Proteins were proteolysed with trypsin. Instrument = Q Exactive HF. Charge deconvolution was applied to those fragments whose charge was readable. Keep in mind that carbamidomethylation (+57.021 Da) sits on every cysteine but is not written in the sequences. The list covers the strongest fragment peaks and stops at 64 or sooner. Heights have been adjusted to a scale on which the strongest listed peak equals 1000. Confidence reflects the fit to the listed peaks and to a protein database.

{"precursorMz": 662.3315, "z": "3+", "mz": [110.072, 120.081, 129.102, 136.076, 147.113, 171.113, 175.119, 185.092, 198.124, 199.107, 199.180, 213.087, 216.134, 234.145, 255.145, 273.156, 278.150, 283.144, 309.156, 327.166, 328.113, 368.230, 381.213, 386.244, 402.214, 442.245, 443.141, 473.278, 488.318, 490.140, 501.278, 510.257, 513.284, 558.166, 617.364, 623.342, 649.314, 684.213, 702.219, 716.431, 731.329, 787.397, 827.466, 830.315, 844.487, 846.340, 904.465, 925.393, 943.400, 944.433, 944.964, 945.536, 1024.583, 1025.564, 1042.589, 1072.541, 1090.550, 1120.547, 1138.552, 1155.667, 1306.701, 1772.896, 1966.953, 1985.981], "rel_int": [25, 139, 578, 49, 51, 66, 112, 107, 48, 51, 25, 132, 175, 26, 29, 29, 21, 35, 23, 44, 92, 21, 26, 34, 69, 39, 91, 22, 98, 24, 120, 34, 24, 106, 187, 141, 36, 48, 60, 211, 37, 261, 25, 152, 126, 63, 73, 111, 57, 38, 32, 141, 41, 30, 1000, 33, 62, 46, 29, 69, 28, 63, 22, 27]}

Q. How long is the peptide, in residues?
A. Length: 18 residues.

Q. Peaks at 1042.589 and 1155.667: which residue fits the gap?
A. The residue mass of leucine or isoleucine (L/I) is 113.084, which matches the gap of 113.078.

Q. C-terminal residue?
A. R = arginine.

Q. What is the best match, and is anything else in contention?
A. PDDDDGSKIPTQVETLVR - 0.99

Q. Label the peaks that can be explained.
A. internal PT-CO at 171.113 | y1 at 175.119 | a2 at 185.092 | internal SK-H2O at 198.124 | internal PT at 199.107 | b2 at 213.087 | internal SK at 216.134 | internal GSK-H2O at 255.145 | internal GSK at 273.156 | internal PTQ-H2O at 309.156 | internal PTQ at 327.166 | b3 at 328.113 | b4 at 443.141 | y4 at 488.318 | y9-NH3²⁺ at 513.284 | b5 at 558.166 | y5 at 617.364 | b7-H2O at 684.213 | b7 at 702.219 | y6 at 716.431 | y7-NH3 at 827.466 | b8 at 830.315 | y7 at 844.487 | b9-H2O at 925.393 | b9 at 943.400 | y8 at 945.536 | y9-H2O at 1024.583 | y9-NH3 at 1025.564 | y9 at 1042.589 | y10 at 1155.667 | y16 at 1772.896

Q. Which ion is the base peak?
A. The peak at m/z 1042.589 comes from y9, that is, the last 9 residues (PTQVETLVR), charge 1+.

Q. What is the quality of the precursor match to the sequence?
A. Theory gives m/z 662.3322; the error is then -1.1 ppm.

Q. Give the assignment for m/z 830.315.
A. The annotation at m/z 830.315 is b8, which stands for the first 8 residues (PDDDDGSK), charge 1+.

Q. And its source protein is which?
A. Uncharacterized protein (LOC100841407, I1GX33), residues 93 to 110.